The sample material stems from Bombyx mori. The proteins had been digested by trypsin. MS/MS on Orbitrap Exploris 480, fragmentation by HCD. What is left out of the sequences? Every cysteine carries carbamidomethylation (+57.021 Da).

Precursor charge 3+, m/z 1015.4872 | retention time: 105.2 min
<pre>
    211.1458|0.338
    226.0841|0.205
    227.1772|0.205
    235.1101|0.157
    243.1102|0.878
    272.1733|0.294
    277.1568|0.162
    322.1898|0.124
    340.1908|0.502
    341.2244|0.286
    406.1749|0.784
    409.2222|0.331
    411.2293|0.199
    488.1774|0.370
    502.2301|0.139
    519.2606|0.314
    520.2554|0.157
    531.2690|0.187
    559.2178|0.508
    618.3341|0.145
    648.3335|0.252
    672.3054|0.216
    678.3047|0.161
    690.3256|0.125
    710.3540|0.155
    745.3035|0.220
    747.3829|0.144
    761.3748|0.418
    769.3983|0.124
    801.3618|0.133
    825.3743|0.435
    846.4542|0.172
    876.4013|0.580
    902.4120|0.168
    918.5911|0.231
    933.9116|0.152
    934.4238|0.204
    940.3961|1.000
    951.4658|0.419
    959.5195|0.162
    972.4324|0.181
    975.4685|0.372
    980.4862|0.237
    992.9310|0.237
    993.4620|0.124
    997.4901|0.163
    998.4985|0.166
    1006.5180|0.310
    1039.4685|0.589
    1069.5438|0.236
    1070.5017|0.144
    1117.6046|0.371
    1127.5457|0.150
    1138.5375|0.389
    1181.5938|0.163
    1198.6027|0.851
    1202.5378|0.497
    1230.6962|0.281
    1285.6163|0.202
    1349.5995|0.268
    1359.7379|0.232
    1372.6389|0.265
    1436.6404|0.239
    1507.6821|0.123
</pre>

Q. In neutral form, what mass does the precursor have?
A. (m/z − 1.00728) × 3 = 3043.440 Da.

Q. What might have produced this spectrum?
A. LLNIKNDEEEPLEASFYVDFM[Oxidation]NNQR
Conf.: 0.99

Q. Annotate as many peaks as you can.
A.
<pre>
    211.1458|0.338 ?
    226.0841|0.205 ?
    227.1772|0.205 b2
    235.1101|0.157 ?
    243.1102|0.878 ?
    272.1733|0.294 ?
    277.1568|0.162 ?
    322.1898|0.124 ?
    340.1908|0.502 int EPL
    341.2244|0.286 b3
    406.1749|0.784 ?
    409.2222|0.331 ?
    411.2293|0.199 int PLEA
    488.1774|0.370 ?
    502.2301|0.139 ?
    519.2606|0.314 ?
    520.2554|0.157 ?
    531.2690|0.187 y4
    559.2178|0.508 ?
    618.3341|0.145 ?
    648.3335|0.252 b11++
    672.3054|0.216 ?
    678.3047|0.161 y5
    690.3256|0.125 ?
    710.3540|0.155 ?
    745.3035|0.220 ?
    747.3829|0.144 ?
    761.3748|0.418 y6-CH4SO
    769.3983|0.124 b13++
    801.3618|0.133 ?
    825.3743|0.435 y6
    846.4542|0.172 ?
    876.4013|0.580 y7-CH4SO
    902.4120|0.168 ?
    918.5911|0.231 ?
    933.9116|0.152 ?
    934.4238|0.204 ?
    940.3961|1.000 y7
    951.4658|0.419 ?
    959.5195|0.162 ?
    972.4324|0.181 ?
    975.4685|0.372 y8-CH4SO
    980.4862|0.237 ?
    992.9310|0.237 ?
    993.4620|0.124 ?
    997.4901|0.163 ?
    998.4985|0.166 ?
    1006.5180|0.310 ?
    1039.4685|0.589 y8
    1069.5438|0.236 ?
    1070.5017|0.144 ?
    1117.6046|0.371 ?
    1127.5457|0.150 ?
    1138.5375|0.389 y9-CH4SO
    1181.5938|0.163 ?
    1198.6027|0.851 b10
    1202.5378|0.497 y9
    1230.6962|0.281 ?
    1285.6163|0.202 ?
    1349.5995|0.268 y10
    1359.7379|0.232 ?
    1372.6389|0.265 y11-CH4SO
    1436.6404|0.239 y11
    1507.6821|0.123 y12
</pre>

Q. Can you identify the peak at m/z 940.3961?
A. m/z 940.3961 corresponds to y7, i.e. the last 7 residues (DFMNNQR), charge 1+.

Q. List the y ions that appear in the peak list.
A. y4, y5, y6, y7, y8, y9, y10, y11 and y12.

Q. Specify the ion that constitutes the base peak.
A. Peak m/z 940.3961 -> y7: the last 7 residues (DFMNNQR), charge 1+.

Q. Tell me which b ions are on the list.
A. b2, b3, b10, b11 and b13.